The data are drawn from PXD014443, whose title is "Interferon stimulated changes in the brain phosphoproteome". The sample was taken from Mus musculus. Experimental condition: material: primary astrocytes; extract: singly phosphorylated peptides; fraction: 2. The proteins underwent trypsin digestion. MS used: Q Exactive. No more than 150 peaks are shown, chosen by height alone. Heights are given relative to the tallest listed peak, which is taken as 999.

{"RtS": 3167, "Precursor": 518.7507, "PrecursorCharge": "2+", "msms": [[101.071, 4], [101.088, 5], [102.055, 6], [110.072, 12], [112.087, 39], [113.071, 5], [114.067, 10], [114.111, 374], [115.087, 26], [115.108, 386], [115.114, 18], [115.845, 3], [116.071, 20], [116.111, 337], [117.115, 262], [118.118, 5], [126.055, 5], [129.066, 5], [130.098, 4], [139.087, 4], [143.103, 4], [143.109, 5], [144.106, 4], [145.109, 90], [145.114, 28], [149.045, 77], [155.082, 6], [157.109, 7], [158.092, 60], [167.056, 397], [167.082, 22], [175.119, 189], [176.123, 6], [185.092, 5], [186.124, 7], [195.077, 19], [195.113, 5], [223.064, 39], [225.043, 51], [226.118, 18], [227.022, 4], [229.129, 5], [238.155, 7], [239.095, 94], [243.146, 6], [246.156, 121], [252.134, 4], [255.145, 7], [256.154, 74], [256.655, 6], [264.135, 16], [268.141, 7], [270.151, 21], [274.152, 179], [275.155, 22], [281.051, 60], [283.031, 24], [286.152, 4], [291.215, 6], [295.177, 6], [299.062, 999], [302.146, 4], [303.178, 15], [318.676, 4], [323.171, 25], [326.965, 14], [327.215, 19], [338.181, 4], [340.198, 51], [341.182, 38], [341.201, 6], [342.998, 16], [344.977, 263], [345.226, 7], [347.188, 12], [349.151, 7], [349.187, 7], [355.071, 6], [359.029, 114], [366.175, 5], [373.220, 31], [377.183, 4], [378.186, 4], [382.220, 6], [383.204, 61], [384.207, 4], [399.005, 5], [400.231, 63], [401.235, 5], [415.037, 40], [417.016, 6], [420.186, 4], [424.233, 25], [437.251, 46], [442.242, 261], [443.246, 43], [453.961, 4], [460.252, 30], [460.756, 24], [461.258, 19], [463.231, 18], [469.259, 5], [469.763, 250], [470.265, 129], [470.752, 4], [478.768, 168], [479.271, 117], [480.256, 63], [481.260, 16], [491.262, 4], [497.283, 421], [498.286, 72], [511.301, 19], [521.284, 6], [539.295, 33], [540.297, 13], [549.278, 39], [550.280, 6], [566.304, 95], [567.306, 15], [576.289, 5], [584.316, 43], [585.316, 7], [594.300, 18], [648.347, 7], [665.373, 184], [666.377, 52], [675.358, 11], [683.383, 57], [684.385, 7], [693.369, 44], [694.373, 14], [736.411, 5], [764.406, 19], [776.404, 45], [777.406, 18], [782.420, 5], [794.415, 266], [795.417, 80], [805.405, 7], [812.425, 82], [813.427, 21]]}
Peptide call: [iTRAQ4plex]-EVS[Phospho]PPGAR
Confidence: almost certain
Next best: -
Modified residues: an iTRAQ 4-plex tag on the N-terminus and phosphorylation on S3 | Chemical formula: C38[13C]3H70N12[15N]O16P | Calculated mass: 1035.4872 Da | Cleavages seen: 7 of 7 | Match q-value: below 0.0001 | Source protein: Biorientation of chromosomes in cell division protein 1-like 1 (Bod1l, E9Q6J5) | Precursor neutral mass: 1035.487 Da | Residues whose order the peaks leave open: none
Ion assignments:
y5	497.283
tag reporter	115.108
tag reporter	114.111
tag reporter	116.111
tag reporter	117.115
b3-H3PO4	442.242
prec-H3PO4++	469.763
y1	175.119
y7-H3PO4	665.373
b1	274.152
prec-H3PO4++ M+1	470.265
y2	246.156
y6-H3PO4	566.304
cleaved tag	145.109
y5 M+1	498.286
y4	400.231
y5-NH3	480.256
y4-NH3	383.204
y1-NH3	158.092
y7-H3PO4 M+1	666.377
b6-H3PO4	693.369
b3-H3PO4 M+1	443.246
imm(R-NH3)	112.087
b4-H3PO4	539.295
b2	373.220
PPGA internal	323.171
b1 M+1	275.155
b7-H3PO4	764.406
tag reporter	115.114
PGA internal	226.118
y5-NH3 M+1	481.260
y3	303.178
y6-H3PO4 M+1	567.306
b6-H3PO4 M+1	694.373
b4-H3PO4 M+1	540.297
a2	345.226
y1-H2O	157.109
imm(E)	102.055
y4-H2O	382.220
y1 M+1	176.123
y2-NH3	229.129
y4 M+1	401.235
tag reporter M+1	118.118
PPG internal	252.134
y4-NH3 M+1	384.207
y3-NH3	286.152